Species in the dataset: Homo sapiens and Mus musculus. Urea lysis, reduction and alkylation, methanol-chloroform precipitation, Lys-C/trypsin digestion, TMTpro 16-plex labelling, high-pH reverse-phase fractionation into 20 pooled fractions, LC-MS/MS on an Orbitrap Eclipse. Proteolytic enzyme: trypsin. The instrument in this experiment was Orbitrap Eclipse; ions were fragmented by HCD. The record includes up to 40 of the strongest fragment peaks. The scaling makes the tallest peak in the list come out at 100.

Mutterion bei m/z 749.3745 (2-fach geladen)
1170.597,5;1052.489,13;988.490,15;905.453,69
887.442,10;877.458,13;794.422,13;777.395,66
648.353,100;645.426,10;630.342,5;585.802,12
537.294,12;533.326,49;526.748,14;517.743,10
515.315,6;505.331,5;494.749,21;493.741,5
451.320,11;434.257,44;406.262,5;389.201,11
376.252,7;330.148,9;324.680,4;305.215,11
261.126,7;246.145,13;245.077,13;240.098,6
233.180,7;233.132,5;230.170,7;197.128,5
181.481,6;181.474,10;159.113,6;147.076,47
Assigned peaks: b3+ 648.35, b5+ 905.45, b4+ 777.40, b2+ 533.33, y1+ 147.08, b1+ 434.26, b6-CH4SO+ 988.49, int DE 245.08, y2+ 246.15, a5+ 877.46, b6+ 1052.49, intact tag 305.22, b5-H2O+ 887.44, int M[+15.9949]L 261.13, b2-H2O+ 515.32, a1+ 406.26, int M[+15.9949]L-CO 233.13, b3-H2O+ 630.34, a2+ 505.33
Candidate: [+304.2071]-EVDEQM[+15.9949]LSVQ
How sure: almost certain, 99%
Elemental formula: C56[13C]7H105N13[15N]2O24S | Theoretical neutral mass: 1496.7353 Da | Mass error: -0.6 ppm | Bonds covered: 8 of 9 | Protein: Tubulin beta-4A chain (TUBB4A, P04350) | Taxon: Homo sapiens | Peptide ends: one end was not made by the enzyme